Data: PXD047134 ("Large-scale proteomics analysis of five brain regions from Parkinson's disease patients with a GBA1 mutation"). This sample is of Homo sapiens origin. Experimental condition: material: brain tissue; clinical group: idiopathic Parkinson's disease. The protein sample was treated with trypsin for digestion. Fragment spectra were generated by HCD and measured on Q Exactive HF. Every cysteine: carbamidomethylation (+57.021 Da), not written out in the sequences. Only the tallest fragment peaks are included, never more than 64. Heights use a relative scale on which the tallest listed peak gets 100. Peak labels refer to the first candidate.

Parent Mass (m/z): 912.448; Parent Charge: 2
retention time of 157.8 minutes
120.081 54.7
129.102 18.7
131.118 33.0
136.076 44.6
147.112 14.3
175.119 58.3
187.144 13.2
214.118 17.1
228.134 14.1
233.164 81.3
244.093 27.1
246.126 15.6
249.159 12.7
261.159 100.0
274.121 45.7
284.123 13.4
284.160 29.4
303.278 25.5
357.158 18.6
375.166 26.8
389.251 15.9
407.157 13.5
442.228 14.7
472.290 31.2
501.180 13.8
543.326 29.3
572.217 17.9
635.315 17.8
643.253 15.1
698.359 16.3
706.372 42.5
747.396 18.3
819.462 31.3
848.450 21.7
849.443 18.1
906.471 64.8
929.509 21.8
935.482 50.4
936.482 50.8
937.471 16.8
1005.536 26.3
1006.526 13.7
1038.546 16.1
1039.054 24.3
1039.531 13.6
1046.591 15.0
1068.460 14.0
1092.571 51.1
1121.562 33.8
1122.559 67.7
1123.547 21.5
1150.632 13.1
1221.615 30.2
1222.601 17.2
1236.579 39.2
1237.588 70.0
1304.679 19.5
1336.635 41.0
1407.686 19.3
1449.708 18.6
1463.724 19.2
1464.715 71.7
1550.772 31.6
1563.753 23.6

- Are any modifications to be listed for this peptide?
  No modifications to list.

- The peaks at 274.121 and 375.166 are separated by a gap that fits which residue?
  Taking the difference yields 101.045, in agreement with threonine (T), residue mass 101.048.

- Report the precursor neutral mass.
  The neutral mass is 1822.881 Da, from (m/z − 1.00728) × 2.

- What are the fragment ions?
  175.119 is y1 +R, 635.315 is y5, 906.471 is y8 +SLA, 1005.536 is y9 +V, 1092.571 is y10 +S, 1221.615 is y11 +E, 1336.635 is y12 +D, 1449.708 is y13 +L, 1550.772 is y14 +T, 274.121 is b2 +LC, 375.166 is b3 +T, 357.158 is b3-H2O, 246.126 is a2

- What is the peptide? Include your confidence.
    LCTLDESVSLATMIDR, probability 99%
Probably mixed in: LFVGGLDWSTTQETLR/2 at m/z 911.97, with 261.159 is b2, 389.251 is y3, 747.396 is y6, 848.450 is y7, 935.482 is y8, 1121.562 is y9, 1236.579 is y10